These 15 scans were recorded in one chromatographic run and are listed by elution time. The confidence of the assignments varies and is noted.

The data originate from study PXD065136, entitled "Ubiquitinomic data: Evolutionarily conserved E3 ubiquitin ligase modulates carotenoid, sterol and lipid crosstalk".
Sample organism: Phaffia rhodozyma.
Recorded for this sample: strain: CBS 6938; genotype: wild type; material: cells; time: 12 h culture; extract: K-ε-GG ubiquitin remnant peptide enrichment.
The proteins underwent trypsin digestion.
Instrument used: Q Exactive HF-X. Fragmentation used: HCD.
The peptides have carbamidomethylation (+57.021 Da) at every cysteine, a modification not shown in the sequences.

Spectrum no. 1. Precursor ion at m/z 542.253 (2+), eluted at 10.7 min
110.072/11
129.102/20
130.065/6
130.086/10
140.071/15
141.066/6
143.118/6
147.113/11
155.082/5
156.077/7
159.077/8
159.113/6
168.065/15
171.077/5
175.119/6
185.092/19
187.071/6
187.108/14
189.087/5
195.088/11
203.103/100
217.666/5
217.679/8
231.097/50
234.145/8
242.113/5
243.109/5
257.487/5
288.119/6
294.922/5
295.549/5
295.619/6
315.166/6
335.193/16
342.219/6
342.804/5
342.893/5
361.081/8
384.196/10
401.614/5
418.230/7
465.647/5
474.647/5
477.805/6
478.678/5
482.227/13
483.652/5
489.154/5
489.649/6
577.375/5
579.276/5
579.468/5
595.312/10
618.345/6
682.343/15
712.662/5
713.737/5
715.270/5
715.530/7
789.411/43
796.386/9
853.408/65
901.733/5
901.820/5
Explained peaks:
147.113: y1
234.145: y2
335.193: y3
482.227: y4
595.312: y5
682.343: y6
796.386: y7
853.408: y8
231.097: b2
288.119: b3
129.102: y1-H2O
130.086: y1-NH3
418.230: y4-CH4SO
618.345: y6-CH4SO
789.411: y8-CH4SO
203.103: a2
159.077: internal EG-CO
171.077: internal TS-H2O
187.071: internal EG
189.087: internal TS
315.166: internal NSL
Rank 1: TEGNSLM[Oxidation]TSK
Match probability: 0.99
Other possibilities: none
Modifications: oxidation on M7
Formula: C42H74N12O19S
Theoretical neutral mass: 1082.4914 Da
From protein: TPR repeat-containing protein (A0A0F7SEX5)
Neutral mass: 1082.491 Da

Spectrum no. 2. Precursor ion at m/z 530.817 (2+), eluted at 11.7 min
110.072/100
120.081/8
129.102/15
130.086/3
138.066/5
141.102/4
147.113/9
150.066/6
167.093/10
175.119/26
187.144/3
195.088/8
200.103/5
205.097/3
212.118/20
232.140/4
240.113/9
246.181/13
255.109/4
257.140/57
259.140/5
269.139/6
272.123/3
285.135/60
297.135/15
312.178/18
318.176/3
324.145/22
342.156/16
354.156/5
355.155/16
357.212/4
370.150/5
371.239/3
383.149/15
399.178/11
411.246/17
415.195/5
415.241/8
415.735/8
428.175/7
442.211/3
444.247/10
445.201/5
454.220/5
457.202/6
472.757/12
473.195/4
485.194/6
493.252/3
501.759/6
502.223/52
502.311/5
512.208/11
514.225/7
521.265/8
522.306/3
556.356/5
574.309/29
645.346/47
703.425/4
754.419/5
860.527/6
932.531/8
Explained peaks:
175.119: y1
371.239: y3
556.356: y5
703.425: y6
932.531: y9
522.306: prec-NH3^2
120.081: imm F
Rank 1: KGATFGKPVR
Match probability: 0.90
Other possibilities: none
Modifications: none
Formula: C48H81N15O12
Theoretical neutral mass: 1059.6189 Da
From protein: Ribosomal protein L15 (A0A0F7SEZ5)
Neutral mass: 1059.619 Da

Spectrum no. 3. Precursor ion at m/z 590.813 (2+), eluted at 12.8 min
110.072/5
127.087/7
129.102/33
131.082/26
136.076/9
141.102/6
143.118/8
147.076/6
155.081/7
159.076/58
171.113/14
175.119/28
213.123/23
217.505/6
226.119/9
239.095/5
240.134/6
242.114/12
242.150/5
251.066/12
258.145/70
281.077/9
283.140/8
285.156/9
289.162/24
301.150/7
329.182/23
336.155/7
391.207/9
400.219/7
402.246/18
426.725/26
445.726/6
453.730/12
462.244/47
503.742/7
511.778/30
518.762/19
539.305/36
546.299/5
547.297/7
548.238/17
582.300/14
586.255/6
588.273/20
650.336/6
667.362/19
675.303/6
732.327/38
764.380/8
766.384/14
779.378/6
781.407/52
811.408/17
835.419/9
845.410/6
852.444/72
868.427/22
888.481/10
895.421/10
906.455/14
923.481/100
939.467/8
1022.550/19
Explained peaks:
175.119: y1
289.162: y2
402.246: y3
539.305: y4
667.362: y5
781.407: y6
391.207: y6^2
852.444: y7
426.725: y7^2
923.481: y8
462.244: y8^2
1022.550: y9
511.778: y9^2
547.297: y10^2
159.076: b2
258.145: b3
329.182: b4
400.219: b5
779.378: b8
650.336: y5-NH3
764.380: y6-NH3
835.419: y7-NH3
906.455: y8-NH3
453.730: y8-NH3^2
240.134: b3-H2O
131.082: a2
582.300: prec-NH3^2
143.118: internal AV-CO
171.113: internal AV
242.150: internal AVA
110.072: imm H
Rank 1: SAVAANQHLNR
Match probability: 0.99
Other possibilities: none
Modifications: none
Formula: C48H81N19O16
Theoretical neutral mass: 1179.6109 Da
From protein: Arm repeat-containing protein (A0A0F7STL7)
Neutral mass: 1179.611 Da

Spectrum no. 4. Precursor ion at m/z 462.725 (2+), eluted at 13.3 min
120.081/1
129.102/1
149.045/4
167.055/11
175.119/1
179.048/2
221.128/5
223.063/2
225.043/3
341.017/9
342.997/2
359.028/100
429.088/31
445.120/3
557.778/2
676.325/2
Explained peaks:
676.325: y6
129.102: y1-H2O
221.128: a2
120.081: imm F
Rank 1: TFNAQDTK
Match probability: 0.60
Other possibilities: none
Neutral mass: 923.435 Da

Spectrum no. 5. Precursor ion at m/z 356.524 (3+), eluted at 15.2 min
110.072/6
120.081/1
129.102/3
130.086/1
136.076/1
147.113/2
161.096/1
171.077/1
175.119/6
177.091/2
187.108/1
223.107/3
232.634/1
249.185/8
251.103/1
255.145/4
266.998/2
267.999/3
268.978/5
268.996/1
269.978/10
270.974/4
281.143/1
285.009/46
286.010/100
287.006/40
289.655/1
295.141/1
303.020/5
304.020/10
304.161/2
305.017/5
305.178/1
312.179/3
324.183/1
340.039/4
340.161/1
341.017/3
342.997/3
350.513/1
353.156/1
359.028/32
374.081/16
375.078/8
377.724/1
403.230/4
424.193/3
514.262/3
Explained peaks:
175.119: y1
304.161: y2
403.230: y3
353.156: b4
424.193: b5
514.262: y4-NH3
110.072: imm H
Rank 1: SAHGAIQVER
Match probability: 0.90
Other possibilities: none
Modifications: none
Formula: C44H74N16O15
Theoretical neutral mass: 1066.5520 Da
From protein: Nucleolar protein involved in 40S ribosome biogenesis (A0A0F7SI16)
Neutral mass: 1066.550 Da

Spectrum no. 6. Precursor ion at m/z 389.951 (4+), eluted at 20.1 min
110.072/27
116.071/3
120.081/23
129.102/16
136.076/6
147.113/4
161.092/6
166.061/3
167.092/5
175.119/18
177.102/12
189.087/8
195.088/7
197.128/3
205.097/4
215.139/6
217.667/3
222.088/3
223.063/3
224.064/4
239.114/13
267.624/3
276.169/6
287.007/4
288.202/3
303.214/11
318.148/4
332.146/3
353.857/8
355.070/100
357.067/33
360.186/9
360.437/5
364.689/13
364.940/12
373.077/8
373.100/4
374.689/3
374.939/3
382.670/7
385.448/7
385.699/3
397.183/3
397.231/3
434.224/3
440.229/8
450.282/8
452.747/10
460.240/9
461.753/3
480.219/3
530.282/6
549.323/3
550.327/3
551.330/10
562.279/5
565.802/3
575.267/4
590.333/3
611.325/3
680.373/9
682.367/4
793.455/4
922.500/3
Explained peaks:
175.119: y1
303.214: y2
450.282: y3
551.330: y4
276.169: y4^2
680.373: y5
793.455: y6
397.231: y6^2
922.500: y7
461.753: y7^2
530.282: y8^2
353.857: y8^3
565.802: y9^2
440.229: y11^3
364.689: y12^4
239.114: b2
318.148: b6^2
382.670: b7^2
452.747: y7-H2O^2
205.097: b4-H2O^2
480.219: b5-H2O
385.448: prec-H2O^4
397.183: internal HTSA
110.072: imm H
120.081: imm F
364.940: y12^4 M+1
385.699: prec-H2O^4 M+1
Rank 1: THTSAHEIETFKR
Match probability: 0.99
Other possibilities: none
Modifications: none
Formula: C67H105N21O22
Theoretical neutral mass: 1555.7743 Da
From protein: Phenylalanine--tRNA ligase, mitochondrial (A0A0F7STD7)
Neutral mass: 1555.775 Da

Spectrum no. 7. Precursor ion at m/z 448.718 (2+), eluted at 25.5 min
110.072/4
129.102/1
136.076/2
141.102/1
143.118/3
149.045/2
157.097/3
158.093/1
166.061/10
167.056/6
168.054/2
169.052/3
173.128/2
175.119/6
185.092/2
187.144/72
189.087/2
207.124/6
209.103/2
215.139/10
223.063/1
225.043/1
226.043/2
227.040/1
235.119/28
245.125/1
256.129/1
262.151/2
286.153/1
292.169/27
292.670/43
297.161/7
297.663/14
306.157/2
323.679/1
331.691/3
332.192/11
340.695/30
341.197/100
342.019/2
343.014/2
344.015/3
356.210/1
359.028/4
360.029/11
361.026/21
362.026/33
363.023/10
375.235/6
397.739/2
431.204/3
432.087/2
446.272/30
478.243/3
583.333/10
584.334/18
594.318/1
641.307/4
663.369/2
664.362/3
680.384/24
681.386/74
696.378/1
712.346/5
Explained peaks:
175.119: y1
478.243: y4
641.307: y5
712.346: y6
185.092: b2
256.129: b3
158.093: y1-NH3
157.097: a2
136.076: imm Y
Rank 1: SPAYMTAR
Match probability: 0.90
Other possibilities: none
Modifications: none
Formula: C38H61N11O12S
Theoretical neutral mass: 895.4222 Da
From protein: mRNA 3'-end-processing protein RNA14 (A0A0F7SWP6)
Neutral mass: 895.421 Da

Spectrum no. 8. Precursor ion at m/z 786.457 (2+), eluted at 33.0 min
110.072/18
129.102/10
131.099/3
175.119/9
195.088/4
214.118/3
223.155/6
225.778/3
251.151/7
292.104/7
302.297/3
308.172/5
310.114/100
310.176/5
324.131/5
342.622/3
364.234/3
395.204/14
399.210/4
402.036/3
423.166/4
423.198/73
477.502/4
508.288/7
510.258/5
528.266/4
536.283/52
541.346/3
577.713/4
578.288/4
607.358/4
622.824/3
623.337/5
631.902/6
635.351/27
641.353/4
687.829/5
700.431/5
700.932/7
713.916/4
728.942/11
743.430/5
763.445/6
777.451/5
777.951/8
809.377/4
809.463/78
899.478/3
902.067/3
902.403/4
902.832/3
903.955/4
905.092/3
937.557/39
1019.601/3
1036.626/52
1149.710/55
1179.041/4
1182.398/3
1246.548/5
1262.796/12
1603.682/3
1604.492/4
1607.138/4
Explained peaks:
175.119: y1
399.210: y3
809.463: y7
937.557: y8
1036.626: y9
1149.710: y10
1262.796: y11
631.902: y11^2
700.431: y12^2
728.942: y13^2
310.114: b3
423.198: b4
536.283: b5
635.351: b6
763.445: b7
1019.601: y9-NH3
292.104: b3-H2O
395.204: a4
508.288: a5
607.358: a6
777.451: prec-H2O^2
195.088: internal GH
223.155: internal HI-CO
251.151: internal HI
308.172: internal GHI
364.234: internal HII
110.072: imm H
700.932: y12^2 M+1
777.951: prec-H2O^2 M+1
Rank 1: DGHIIVKPTVIHSR
Match probability: 0.99
Other possibilities: none
Modifications: none
Formula: C70H118N22O19
Theoretical neutral mass: 1570.8944 Da
From protein: Ribosomal protein L19 (A0A0F7SLK1)
Neutral mass: 1570.899 Da

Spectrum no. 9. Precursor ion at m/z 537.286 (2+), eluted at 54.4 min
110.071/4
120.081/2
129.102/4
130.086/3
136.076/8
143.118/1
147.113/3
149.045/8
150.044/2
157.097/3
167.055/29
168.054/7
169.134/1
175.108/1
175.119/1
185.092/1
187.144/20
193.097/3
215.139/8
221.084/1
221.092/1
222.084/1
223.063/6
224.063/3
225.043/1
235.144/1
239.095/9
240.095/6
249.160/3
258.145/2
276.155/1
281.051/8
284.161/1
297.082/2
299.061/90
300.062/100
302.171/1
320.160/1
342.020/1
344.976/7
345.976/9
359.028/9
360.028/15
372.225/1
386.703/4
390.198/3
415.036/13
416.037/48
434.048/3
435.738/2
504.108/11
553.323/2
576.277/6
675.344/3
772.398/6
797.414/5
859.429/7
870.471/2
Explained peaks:
147.113: y1
276.155: y2
390.198: y3
576.277: y4
675.344: y5
772.398: y6
386.703: y6^2
859.429: y7
215.139: b2
302.171: b3
129.102: y1-H2O
130.086: y1-NH3
258.145: y2-H2O
284.161: b3-H2O
187.144: a2
Rank 1: TLSPVWNEK
Match probability: 0.90
Other possibilities: none
Modifications: none
Formula: C49H76N12O15
Theoretical neutral mass: 1072.5553 Da
From protein: Ca2-dependent lipid-binding protein CLB1/vesicle protein vp115/Granuphilin A, contains C2 domain (A0A0F7SPG2)
Neutral mass: 1072.557 Da

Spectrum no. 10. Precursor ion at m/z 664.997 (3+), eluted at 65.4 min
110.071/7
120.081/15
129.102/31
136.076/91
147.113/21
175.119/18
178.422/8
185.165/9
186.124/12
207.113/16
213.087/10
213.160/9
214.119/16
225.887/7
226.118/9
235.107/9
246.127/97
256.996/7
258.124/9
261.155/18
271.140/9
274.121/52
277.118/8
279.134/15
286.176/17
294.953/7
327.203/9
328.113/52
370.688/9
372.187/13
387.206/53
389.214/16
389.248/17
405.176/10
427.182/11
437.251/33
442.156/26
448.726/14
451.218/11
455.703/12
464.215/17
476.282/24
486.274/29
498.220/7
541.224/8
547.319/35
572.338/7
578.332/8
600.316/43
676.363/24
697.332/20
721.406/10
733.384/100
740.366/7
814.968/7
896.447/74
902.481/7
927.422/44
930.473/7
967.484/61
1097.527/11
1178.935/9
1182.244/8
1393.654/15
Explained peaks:
147.113: y1
389.248: y2
476.282: y3
547.319: y4
676.363: y5
733.384: y6
896.447: y7
448.726: y7^2
967.484: y8
1393.654: y12
697.332: y12^2
274.121: b2
387.206: b3
486.274: b4
600.316: b5
927.422: b8
1097.527: b10
129.102: y1-H2O
246.127: a2
185.165: internal LV-CO
186.124: internal VN-CO
207.113: internal AY-CO
213.087: internal PD
213.160: internal LV
214.119: internal VN
235.107: internal AY
327.203: internal LVN
328.113: internal PDD
427.182: internal PDDV
442.156: internal NPDD
498.220: internal PDDVA
136.076: imm Y
Rank 1: CILVNPDDVAYGEASK[GG]K
Match probability: 0.99
Other possibilities: none
Modifications: a diglycine remnant of ubiquitin on K16
Formula: C85H137N23O30S
Theoretical neutral mass: 1991.9622 Da
From protein: Isopentenyl-diphosphate delta-isomerase (IDI, O42641)
Neutral mass: 1991.969 Da

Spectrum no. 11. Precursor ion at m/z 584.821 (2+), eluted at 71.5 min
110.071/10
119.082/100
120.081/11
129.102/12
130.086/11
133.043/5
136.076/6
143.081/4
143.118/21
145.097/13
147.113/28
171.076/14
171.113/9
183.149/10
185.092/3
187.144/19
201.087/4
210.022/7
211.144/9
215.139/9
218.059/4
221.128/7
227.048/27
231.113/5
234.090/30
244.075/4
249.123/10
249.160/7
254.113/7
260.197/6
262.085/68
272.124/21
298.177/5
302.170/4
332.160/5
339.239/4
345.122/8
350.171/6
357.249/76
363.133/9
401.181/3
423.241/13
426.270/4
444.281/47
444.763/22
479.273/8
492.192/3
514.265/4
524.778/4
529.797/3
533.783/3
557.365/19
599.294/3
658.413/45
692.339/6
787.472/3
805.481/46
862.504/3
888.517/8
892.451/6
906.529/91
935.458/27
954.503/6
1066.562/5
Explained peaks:
147.113: y1
599.294: y4
954.503: y7
215.139: b2
129.102: y1-H2O
130.086: y1-NH3
187.144: a2
110.071: imm H
Rank 1: TLELIHEWK
Match probability: 0.90
Other possibilities: none
Modifications: none
Formula: C55H85N13O15
Theoretical neutral mass: 1167.6288 Da
From protein: Cytosolic sorting protein GGA2/TOM1 (A0A0F7SG43)
Neutral mass: 1167.627 Da
Another precursor seems to contribute: TCTFTLSPIK (2+, m/z 584.31): y2 260.197, b2 262.085, y3 357.249, b3 363.133, y4 444.281, y5 557.365, y6 658.413, y7 805.481, y8 906.529, y9 1066.562

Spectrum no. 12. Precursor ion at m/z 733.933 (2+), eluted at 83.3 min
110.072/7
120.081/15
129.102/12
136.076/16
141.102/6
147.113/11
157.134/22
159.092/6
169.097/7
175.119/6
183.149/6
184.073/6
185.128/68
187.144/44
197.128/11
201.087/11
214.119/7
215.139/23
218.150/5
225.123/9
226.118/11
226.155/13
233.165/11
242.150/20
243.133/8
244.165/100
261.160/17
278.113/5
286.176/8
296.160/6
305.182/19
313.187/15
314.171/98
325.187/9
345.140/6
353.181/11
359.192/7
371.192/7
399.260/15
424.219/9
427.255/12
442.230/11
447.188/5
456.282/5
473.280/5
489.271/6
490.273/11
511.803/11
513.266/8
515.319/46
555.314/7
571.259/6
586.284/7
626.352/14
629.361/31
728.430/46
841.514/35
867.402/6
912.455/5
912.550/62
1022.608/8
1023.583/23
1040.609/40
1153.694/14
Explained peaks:
147.113: y1
218.150: y2
305.182: y3
515.319: y5
629.361: y6
728.430: y7
841.514: y8
912.550: y9
1040.609: y10
1153.694: y11
185.128: b2
314.171: b3
427.255: b4
555.314: b5
626.352: b6
129.102: y1-H2O
1022.608: y10-H2O
1023.583: y10-NH3
511.803: y10-H2O^2
296.160: b3-H2O
157.134: a2
286.176: a3
399.260: a4
201.087: internal AE
214.119: internal VN
215.139: internal EI-CO
225.123: internal EI-H2O
242.150: internal IQ
243.133: internal EI
313.187: internal IQA
325.187: internal NPI
353.181: internal EIQ-H2O
371.192: internal EIQ
442.230: internal AEIQ
Rank 1: LAEIQAIVNPISAK
Match probability: 0.99
Other possibilities: none
Modifications: none
Formula: C66H115N17O20
Theoretical neutral mass: 1465.8504 Da
From protein: non-chaperonin molecular chaperone ATPase (A0A0F7SXV6)
Neutral mass: 1465.851 Da

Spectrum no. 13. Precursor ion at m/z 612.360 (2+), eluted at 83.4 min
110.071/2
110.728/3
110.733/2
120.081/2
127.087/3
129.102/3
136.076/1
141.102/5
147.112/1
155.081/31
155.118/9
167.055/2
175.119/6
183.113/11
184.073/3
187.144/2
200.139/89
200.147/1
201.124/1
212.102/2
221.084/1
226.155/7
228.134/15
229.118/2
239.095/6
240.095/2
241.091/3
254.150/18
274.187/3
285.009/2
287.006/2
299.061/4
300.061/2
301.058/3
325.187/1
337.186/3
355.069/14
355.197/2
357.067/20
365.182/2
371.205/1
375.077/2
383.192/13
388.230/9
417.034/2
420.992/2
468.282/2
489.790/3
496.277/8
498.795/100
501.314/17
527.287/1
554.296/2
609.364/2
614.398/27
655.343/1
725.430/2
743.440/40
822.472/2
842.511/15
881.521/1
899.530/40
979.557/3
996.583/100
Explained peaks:
175.119: y1
274.187: y2
388.230: y3
501.314: y4
614.398: y5
743.440: y6
842.511: y7
899.530: y8
996.583: y9
498.795: y9^2
228.134: b2
325.187: b3
371.205: y3-NH3
725.430: y6-H2O
881.521: y8-H2O
979.557: y9-NH3
489.790: y9-H2O^2
365.182: b4-NH3
200.139: a2
127.087: internal PG-CO
155.081: internal PG
201.124: internal VE-CO
229.118: internal VE
254.150: internal PGV
383.192: internal PGVE
496.277: internal PGVEL
609.364: internal PGVELI
Rank 1: NIPGVELINVR
Match probability: 0.99
Other possibilities: none
Modifications: none
Formula: C54H94N16O16
Theoretical neutral mass: 1222.7034 Da
From protein: 60s ribosomal protein l4 l1 l2 (A0A0F7SLF2)
Neutral mass: 1222.705 Da

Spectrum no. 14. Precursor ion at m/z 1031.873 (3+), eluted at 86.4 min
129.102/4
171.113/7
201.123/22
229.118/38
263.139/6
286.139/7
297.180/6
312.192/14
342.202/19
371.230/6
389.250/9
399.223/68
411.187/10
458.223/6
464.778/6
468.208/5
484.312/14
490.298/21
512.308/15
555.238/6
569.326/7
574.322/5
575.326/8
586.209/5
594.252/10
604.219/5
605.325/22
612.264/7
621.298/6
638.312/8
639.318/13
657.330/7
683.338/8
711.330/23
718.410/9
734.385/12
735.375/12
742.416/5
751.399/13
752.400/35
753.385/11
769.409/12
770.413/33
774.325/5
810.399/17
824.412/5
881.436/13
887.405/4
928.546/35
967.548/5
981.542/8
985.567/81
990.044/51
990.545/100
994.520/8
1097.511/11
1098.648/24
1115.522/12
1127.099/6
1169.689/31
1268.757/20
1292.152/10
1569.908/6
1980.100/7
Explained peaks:
389.250: y2
490.298: y3
605.325: y4
718.410: y5
928.546: y7
464.778: y7^2
985.567: y8
1098.648: y9
1169.689: y10
1268.757: y11
990.044: y19^2
229.118: b2
342.202: b3
399.223: b4
512.308: b5
569.326: b6
1115.522: b12
129.102: y1-H2O
967.548: y8-H2O
824.412: b9-H2O
881.436: b10-H2O
1097.511: b12-H2O
201.123: a2
371.230: a4
484.312: a5
171.113: internal LG
411.187: internal SEPP
468.208: internal PPSEG
555.238: internal PPSEGS
990.545: y19^2 M+1
Rank 1: DLLGIGGSEGSEPPSEGSGVVAIGPLIDTK[GG]K
Match probability: 0.99
Other possibilities: none
Modifications: a diglycine remnant of ubiquitin on K30
Formula: C133H221N35O49
Theoretical neutral mass: 3092.5877 Da
From protein: Uncharacterized protein (A0A0F7SN50)
Neutral mass: 3092.597 Da

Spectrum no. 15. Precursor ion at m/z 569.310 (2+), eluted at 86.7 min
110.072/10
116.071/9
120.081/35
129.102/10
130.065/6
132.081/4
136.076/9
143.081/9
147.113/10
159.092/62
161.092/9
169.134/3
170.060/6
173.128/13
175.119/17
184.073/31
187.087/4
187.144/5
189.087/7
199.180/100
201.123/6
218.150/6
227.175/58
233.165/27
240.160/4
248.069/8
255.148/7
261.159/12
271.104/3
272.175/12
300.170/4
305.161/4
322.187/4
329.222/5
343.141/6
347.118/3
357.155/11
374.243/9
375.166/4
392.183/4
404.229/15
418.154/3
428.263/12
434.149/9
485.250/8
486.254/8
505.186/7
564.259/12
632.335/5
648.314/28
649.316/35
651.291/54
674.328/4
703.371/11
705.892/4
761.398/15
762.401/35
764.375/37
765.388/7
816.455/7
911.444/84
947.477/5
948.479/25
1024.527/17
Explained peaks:
147.113: y1
218.150: y2
404.229: y3
564.259: y4
651.291: y5
764.375: y6
911.444: y7
1024.527: y8
227.175: b2
374.243: b3
129.102: y1-H2O
201.123: y2-NH3
199.180: a2
233.165: internal LF-CO
248.069: internal SC
261.159: internal LF
347.118: internal CW
418.154: internal CWA
434.149: internal SCW
505.186: internal SCWA
120.081: imm F
159.092: imm W
Rank 1: ILFISCWAK
Match probability: 0.99
Other possibilities: none
Modifications: only the fixed ones
Formula: C55H84N12O12S
Theoretical neutral mass: 1136.6052 Da
From protein: Mod5 protein sorting/negative effector of RNA Pol III synthesis (A0A0F7SQ74)
Neutral mass: 1136.605 Da
Another precursor seems to contribute: STWLYYFR (2+, m/z 568.28): y1 175.119, b2 189.087, y2 322.187, b3 375.166, y3 485.250, y4 648.314, y5 761.398, y6 947.477